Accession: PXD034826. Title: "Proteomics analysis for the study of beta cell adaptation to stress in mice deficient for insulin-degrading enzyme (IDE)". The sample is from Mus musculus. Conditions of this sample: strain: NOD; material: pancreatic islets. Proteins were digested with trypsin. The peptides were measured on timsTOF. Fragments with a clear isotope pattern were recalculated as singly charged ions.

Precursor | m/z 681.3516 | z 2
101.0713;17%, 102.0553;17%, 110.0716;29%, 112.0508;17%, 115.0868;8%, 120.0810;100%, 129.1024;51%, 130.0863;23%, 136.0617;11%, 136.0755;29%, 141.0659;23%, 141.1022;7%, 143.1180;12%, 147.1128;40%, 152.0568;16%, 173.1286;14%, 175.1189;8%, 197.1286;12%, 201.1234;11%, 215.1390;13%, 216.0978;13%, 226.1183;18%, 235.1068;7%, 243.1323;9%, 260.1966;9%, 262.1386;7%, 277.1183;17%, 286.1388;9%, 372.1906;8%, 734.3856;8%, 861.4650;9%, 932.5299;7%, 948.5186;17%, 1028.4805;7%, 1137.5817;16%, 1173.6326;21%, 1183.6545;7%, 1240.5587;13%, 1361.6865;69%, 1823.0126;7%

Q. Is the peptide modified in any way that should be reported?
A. Yes - cyclisation to pyroglutamate on the N-terminus.

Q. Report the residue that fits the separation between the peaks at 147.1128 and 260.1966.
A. Observed difference: 113.0838. Matching residue: leucine or isoleucine (L/I). Residue mass: 113.0841.

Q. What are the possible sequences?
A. [Gln->pyro-Glu]-QIFEENKETLK (high)

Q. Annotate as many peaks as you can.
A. 101.0713 imm Q, 102.0553 imm E, 120.0810 imm F, 129.1024 y1-H2O, 130.0863 y1-NH3, 147.1128 y1, 197.1286 a2, 260.1966 y2, 372.1906 b3, 861.4650 y7, 1137.5817 y9, 1361.6865 parent

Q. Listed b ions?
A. b3.

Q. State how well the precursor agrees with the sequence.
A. Compared with the calculated m/z (681.3510), the error amounts to +0.9 ppm.